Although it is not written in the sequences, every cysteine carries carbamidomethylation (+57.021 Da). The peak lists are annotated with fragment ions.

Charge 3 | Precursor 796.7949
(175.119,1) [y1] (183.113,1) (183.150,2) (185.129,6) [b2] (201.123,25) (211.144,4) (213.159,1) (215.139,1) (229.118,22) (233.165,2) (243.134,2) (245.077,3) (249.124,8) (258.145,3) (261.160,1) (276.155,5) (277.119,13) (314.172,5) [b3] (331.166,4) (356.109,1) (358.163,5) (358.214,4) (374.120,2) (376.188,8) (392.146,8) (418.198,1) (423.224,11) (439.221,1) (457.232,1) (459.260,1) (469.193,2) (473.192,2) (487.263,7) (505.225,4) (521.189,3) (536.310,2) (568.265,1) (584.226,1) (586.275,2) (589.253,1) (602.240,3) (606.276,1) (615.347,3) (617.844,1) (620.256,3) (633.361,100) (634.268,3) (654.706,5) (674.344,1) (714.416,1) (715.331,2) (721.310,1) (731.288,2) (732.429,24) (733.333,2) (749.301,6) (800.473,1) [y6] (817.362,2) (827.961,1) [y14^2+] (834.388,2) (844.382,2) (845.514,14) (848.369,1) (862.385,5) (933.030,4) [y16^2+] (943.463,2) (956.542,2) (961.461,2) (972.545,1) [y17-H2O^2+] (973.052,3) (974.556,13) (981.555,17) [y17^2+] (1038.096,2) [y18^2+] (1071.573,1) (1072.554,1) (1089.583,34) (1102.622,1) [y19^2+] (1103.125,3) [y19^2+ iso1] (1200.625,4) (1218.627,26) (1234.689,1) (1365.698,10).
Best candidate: ALELPPLVVEGIELDQLDLRR
Posterior probability: 90%
Modifications: none | Molecular formula: C107H182N28O33 | Matched intensity: 9% | Bonds covered: 7 of 20 | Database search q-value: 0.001

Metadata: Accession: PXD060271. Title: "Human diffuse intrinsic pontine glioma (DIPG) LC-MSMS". Species of origin: Homo sapiens. The sample: material: cells; extract: anti-Flag immunoprecipitation. Protease: trypsin. These are HCD spectra acquired on Q Exactive HF.